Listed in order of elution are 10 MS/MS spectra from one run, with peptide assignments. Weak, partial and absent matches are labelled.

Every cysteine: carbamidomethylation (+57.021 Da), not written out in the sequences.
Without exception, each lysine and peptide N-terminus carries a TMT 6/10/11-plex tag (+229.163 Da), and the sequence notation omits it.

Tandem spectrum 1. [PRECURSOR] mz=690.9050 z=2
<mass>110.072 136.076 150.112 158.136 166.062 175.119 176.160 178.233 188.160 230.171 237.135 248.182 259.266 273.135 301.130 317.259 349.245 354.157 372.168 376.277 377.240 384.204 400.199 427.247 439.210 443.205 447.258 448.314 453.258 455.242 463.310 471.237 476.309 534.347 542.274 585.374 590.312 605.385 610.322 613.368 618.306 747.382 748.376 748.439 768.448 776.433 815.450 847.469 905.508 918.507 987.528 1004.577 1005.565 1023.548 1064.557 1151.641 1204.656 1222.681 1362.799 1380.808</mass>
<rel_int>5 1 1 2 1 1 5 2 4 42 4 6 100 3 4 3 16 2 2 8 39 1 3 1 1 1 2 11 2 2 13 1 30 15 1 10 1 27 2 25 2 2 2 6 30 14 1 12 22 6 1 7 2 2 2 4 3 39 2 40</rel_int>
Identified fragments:
- 376.277: y1 +K
- 463.310: y2 +S
- 534.347: y3 +A
- 605.385: y4 +A
- 768.448: y5 +Y
- 905.508: y6 +H
- 453.258: y6++
- 1004.577: y7 +V
- 377.240: b1 +F
- 476.309: b2 +V
- 613.368: b3 +H
- 776.433: b4 +Y
- 847.469: b5 +A
- 918.507: b6 +A
- 987.528: b7-H2O
- 349.245: a1
- 448.314: a2
- 585.374: a3
- 748.439: a4
- 1380.808: precursor
- 237.135: internal VH
- 273.135: internal HY-CO
- 301.130: internal HY
- 372.168: internal HYA
- 400.199: internal VHY
- 443.205: internal HYAA
- 471.237: internal VHYA
- 110.072: imm(H)
- 136.076: imm(Y)
- 230.171: cleaved tag
Peptide call: FVHYAASK - firm
Chemical formula: C60[13C]8H103N13[15N]2O15
Precursor error: -0.9 ppm
Explained intensity: 67%
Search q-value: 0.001
Residues whose order the peaks leave open: none

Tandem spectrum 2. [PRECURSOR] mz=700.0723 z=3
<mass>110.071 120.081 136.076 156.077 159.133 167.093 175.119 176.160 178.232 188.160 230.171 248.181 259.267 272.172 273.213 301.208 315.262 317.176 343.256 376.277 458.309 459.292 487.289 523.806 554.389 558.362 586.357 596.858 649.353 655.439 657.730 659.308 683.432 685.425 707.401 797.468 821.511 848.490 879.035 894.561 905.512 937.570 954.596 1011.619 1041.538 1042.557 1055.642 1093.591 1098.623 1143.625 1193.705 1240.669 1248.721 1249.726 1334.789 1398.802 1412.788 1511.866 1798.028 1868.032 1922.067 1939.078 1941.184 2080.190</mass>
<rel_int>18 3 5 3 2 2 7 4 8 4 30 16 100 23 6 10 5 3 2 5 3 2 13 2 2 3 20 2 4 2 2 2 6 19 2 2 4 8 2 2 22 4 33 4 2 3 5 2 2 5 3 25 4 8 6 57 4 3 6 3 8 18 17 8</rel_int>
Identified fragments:
- 175.119: y1 +R
- 272.172: y2 +P
- 954.596: y6
- 1055.642: y7 +T
- 596.858: y8++ +H
- 1249.726: y9 +G
- 1412.788: y10 +Y
- 1511.866: y11 +V
- 301.208: b1 +A
- 487.289: b2 +W
- 586.357: b3 +V
- 685.425: b4 +V
- 848.490: b5 +Y
- 905.512: b6 +G
- 1143.625: b8 +HT
- 1240.669: b9 +P
- 937.570: y6-NH3
- 273.213: a1
- 459.292: a2
- 558.362: a3
- 554.389: internal PVK
- 655.439: internal TPVK
- 683.432: internal PVKE
- 110.071: imm(H)
- 136.076: imm(Y)
- 230.171: cleaved tag
Peptide call: AWVVYGHTPVKEPR as its M+1 isotope - firm
Chemical formula: C93[13C]8H155N23[15N]2O23
Explained intensity: 46%
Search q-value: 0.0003
Residues whose order the peaks leave open: V10-E12

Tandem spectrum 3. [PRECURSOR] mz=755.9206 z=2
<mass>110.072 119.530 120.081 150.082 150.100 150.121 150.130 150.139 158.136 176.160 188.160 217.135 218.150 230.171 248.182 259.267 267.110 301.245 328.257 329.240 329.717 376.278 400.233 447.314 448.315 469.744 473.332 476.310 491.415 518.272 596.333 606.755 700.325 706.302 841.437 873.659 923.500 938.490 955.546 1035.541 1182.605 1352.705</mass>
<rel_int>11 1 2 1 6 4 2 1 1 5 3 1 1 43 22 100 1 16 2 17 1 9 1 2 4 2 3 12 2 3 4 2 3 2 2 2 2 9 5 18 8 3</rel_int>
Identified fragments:
- 376.278: y1 +K
- 596.333: y3 +GM(diox)
- 841.437: y6 +SSA
- 938.490: y7 +P
- 469.744: y7++
- 1035.541: y8 +P
- 518.272: y8++
- 1182.605: y9 +F
- 329.240: b1 +V
- 476.310: b2 +F
- 301.245: a1
- 448.315: a2
- 120.081: imm(F)
- 230.171: cleaved tag
Peptide call: VFPPSSAGM(diox)K - good
Chemical formula: C62[13C]8H113N13[15N]2O19S
Precursor error: -0.0 ppm
Explained intensity: 44%
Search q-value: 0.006
Residues whose order the peaks leave open: S5-A7, G8-M9

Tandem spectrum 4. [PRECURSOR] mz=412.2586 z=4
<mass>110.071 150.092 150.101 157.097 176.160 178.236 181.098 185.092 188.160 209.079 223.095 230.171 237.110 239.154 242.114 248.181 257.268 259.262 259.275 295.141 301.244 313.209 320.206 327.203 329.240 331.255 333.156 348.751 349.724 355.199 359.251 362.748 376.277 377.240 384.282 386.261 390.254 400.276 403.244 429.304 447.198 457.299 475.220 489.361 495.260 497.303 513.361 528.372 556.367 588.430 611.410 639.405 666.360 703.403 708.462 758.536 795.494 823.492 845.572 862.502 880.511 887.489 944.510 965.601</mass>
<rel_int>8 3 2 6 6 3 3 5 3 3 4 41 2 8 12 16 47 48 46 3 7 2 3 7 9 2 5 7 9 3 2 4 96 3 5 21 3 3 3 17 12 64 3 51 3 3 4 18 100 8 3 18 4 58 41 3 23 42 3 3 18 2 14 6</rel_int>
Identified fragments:
- 376.277: y1 +K
- 489.361: y2 +I
- 588.430: y3 +V
- 758.536: y5 +GL
- 845.572: y6 +S
- 329.240: b1 +V
- 386.261: b2 +G
- 457.299: b3 +A
- 556.367: b4 +V
- 703.403: b5 +M(ox)
- 887.489: b7 +PS
- 944.510: b8 +G
- 359.251: y1-NH3
- 639.405: b5-CH4SO
- 823.492: b7-CH4SO
- 880.511: b8-CH4SO
- 301.244: a1
- 429.304: a3
- 528.372: a4
- 157.097: internal PS-CO
- 185.092: internal PS
- 242.114: internal PSG
- 355.199: internal PSGL
- 230.171: cleaved tag
Peptide call: VGAVM(ox)PSGLVIK as its M+1 isotope - firm
Chemical formula: C69[13C]8H135N15[15N]2O19S
Explained intensity: 63%
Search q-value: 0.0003
Residues whose order the peaks leave open: none

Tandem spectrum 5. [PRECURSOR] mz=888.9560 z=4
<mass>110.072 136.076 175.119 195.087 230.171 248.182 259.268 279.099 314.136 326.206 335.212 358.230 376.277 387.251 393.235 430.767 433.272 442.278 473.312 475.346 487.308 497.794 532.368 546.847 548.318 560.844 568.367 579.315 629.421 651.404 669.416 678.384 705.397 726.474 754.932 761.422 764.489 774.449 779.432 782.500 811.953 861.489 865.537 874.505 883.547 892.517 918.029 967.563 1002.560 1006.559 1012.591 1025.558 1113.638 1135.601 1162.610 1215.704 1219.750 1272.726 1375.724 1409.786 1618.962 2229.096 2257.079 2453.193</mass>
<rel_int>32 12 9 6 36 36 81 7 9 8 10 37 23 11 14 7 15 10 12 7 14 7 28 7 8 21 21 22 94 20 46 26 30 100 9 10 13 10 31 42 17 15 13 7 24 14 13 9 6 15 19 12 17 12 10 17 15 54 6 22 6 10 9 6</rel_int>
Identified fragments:
- 376.277: y1 +K
- 475.346: y2 +V
- 532.368: y3 +G
- 629.421: y4 +P
- 726.474: y5 +P
- 393.235: b1 +Y
- 579.315: b2 +W
- 678.384: b3 +V
- 779.432: b4 +T
- 892.517: b5 +L
- 1006.559: b6 +N
- 1135.601: b7 +E
- 2257.079: b16
- 761.422: b4-H2O
- 874.505: b5-H2O
- 2453.193: b18-H2O
- 110.072: imm(H)
- 136.076: imm(Y)
- 230.171: cleaved tag
Peptide call: YWVTLNEQNYNFNHGFITAM(ox)HPPGVK as its M+1 isotope - tentative; YWVTLNEQNYNFNHGFLTAM(ox)HPPGVK as its M+1 isotope - speculative
These differ only by I and L, which have the same mass.

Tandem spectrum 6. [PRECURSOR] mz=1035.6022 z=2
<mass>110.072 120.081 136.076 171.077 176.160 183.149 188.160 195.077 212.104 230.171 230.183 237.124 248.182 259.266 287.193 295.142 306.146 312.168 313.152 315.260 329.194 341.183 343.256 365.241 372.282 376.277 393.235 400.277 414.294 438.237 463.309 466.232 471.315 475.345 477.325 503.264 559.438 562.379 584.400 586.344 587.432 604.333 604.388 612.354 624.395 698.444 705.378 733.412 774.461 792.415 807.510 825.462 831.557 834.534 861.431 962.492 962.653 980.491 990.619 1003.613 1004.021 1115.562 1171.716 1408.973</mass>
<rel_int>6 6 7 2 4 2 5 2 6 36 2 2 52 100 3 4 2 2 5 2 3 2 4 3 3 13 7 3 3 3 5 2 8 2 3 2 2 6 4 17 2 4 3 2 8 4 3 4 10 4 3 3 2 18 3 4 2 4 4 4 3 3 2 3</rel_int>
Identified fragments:
- 376.277: y1 +K
- 475.345: y2 +V
- 604.388: y3 +E
- 343.256: b1 +I
- 414.294: b2 +A
- 471.315: b3 +G
- 584.400: b4 +I
- 698.444: b5 +N
- 733.412: b11++
- 315.260: a1
- 110.072: imm(H)
- 230.171: cleaved tag
Peptide call: IAGINHM(ox)AWLLEVK as its M+1 isotope - fair

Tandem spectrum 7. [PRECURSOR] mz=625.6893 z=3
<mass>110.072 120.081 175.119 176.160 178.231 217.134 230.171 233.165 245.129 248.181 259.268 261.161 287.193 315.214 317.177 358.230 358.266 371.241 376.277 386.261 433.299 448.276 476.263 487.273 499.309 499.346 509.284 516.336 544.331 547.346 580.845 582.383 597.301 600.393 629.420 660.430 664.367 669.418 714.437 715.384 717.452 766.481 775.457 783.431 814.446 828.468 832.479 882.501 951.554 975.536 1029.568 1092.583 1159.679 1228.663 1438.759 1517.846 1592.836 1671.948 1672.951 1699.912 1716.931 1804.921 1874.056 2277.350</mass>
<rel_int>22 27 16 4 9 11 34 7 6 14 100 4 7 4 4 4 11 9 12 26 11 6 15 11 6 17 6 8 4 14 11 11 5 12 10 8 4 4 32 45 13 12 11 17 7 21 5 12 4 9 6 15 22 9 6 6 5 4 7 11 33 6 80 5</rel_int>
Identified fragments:
- 175.119: y1 +R
- 371.241: y3 +PV
- 1159.679: y9
- 358.230: b1 +Q
- 487.273: b2 +E
- 715.384: b4 +LD
- 828.468: b5 +L
- 975.536: b6 +F
- 783.431: y6-NH3
- 882.501: y7-NH3
- 1029.568: y8-NH3
- 1874.056: precursor
- 120.081: imm(F)
- 230.171: cleaved tag
Peptide call: QELDLFVCLRPVR as its M+1 isotope - firm
Chemical formula: C81[13C]4H141N22[15N]O22S
Explained intensity: 35%
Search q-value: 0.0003
Residues whose order the peaks leave open: L3-D4, V7-R10, P11-V12

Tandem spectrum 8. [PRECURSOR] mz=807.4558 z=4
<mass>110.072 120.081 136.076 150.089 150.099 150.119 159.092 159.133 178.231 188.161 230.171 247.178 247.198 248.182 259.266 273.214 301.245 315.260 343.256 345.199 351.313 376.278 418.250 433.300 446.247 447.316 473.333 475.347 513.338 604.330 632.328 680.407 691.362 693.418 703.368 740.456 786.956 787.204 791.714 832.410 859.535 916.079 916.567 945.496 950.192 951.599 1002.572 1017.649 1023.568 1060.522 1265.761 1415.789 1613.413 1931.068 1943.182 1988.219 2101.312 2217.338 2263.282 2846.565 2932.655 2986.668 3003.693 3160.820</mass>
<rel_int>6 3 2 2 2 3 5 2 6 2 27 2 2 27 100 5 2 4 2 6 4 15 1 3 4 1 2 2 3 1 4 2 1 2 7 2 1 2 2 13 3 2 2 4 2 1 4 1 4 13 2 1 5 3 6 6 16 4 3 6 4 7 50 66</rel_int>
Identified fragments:
- 376.278: y1 +K
- 345.199: b1 +D
- 446.247: b2 +T
- 632.328: b3 +W
- 703.368: b4 +A
- 832.410: b5 +E
- 945.496: b6 +I
- 1060.522: b7 +D
- 1931.068: b13
- 1017.649: y5-CH4SO
- 1988.219: y12-CH4SO
- 2101.312: y13-CH4SO
- 418.250: a2
- 604.330: a3
- 159.092: imm(W)
- 230.171: cleaved tag
Peptide call: DTWAEIDLSAIKENVSNM(ox)KK as its M+2 isotope - fair; DTWAEIDLSAIKEN(deam)VSNM(ox)KK as its M+1 isotope - speculative
The 1 Da shift has two readings: isotope or deamidation.

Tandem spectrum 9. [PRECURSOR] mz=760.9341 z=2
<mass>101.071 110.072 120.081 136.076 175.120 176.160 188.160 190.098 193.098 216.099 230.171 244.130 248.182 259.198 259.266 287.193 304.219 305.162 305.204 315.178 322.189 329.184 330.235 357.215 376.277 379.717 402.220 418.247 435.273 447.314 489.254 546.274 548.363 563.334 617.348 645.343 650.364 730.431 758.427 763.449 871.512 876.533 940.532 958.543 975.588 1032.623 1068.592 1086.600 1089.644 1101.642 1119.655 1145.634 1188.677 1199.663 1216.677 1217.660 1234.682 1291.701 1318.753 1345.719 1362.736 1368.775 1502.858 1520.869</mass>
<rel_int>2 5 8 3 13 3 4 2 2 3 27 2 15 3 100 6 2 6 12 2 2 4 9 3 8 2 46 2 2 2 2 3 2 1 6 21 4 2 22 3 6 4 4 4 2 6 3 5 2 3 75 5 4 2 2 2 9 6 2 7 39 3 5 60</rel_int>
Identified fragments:
- 175.120: y1 +R
- 322.189: y2 +F
- 435.273: y3 +L
- 563.334: y4 +Q
- 650.364: y5 +S
- 763.449: y6 +L
- 876.533: y7 +I
- 1032.623: y9 +GV
- 1119.655: y10 +S
- 1234.682: y11 +N(deam)
- 287.193: b1 +G
- 402.220: b2 +N(deam)
- 489.254: b3 +S
- 546.274: b4 +G
- 645.343: b5 +V
- 758.427: b6 +I
- 871.512: b7 +L
- 958.543: b8 +S
- 1086.600: b9 +Q
- 305.162: y2-NH3
- 418.247: y3-NH3
- 1101.642: y10-H2O
- 1216.677: y11-H2O
- 1217.660: y11-NH3
- 940.532: b8-H2O
- 1068.592: b9-H2O
- 259.198: a1
- 617.348: a5
- 730.431: a6
- 1520.869: precursor
- 216.099: internal SQ
- 244.130: internal SGV
- 329.184: internal LSQ
- 357.215: internal SGVI
- 101.071: imm(Q)
- 120.081: imm(F)
- 230.171: cleaved tag
Peptide call: GN(deam)SGVILSQLFR - firm
Chemical formula: C65[13C]4H114N17[15N]O20
Precursor error: -1.6 ppm
Explained intensity: 60%
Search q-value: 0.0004
Residues whose order the peaks leave open: none

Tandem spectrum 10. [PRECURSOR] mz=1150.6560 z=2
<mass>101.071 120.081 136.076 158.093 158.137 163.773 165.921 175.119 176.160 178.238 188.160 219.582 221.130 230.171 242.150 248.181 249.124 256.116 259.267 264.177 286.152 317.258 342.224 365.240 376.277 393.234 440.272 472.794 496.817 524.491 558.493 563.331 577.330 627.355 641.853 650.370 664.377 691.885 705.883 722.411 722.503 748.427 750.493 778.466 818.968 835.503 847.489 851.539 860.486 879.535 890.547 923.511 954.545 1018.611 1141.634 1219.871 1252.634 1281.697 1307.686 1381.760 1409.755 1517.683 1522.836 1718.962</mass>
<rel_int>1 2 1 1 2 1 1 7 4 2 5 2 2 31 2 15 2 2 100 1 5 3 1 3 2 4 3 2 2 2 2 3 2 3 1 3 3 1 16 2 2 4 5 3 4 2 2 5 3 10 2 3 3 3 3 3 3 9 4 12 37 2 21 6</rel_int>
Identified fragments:
- 175.119: y1 +R
- 563.331: y4 +FIQ
- 664.377: y5 +T
- 890.547: y7 +II
- 1018.611: y8 +Q
- 1307.686: y10 +CE
- 393.234: b1 +Y
- 750.493: b2 +K
- 879.535: b3 +E
- 1281.697: b6 +ICE
- 1409.755: b7 +Q
- 1522.836: b8 +I
- 158.093: y1-NH3
- 286.152: y2-NH3
- 1718.962: b10-H2O
- 365.240: a1
- 722.503: a2
- 851.539: a3
- 1381.760: a7
- 1141.634: precursor-NH3++
- 101.071: imm(Q)
- 120.081: imm(F)
- 136.076: imm(Y)
- 230.171: cleaved tag
Peptide call: YKEICEQIITFIQR as its M+1 isotope - firm
Chemical formula: C99[13C]8H173N23[15N]2O28S
Explained intensity: 45%
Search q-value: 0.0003
Residues whose order the peaks leave open: C5-E6, F11-Q13

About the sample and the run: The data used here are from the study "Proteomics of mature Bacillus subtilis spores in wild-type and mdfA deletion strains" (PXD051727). The sample was prepared from Bacillus subtilis PY79. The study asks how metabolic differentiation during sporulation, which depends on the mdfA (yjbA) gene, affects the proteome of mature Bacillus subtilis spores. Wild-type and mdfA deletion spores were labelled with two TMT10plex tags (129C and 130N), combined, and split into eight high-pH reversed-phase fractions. Sample details: strain: PY79; material: mature spores; extract: high pH reversed-phase peptide fraction; fraction: 7. The protease here was trypsin. Source instrument: Orbitrap Fusion.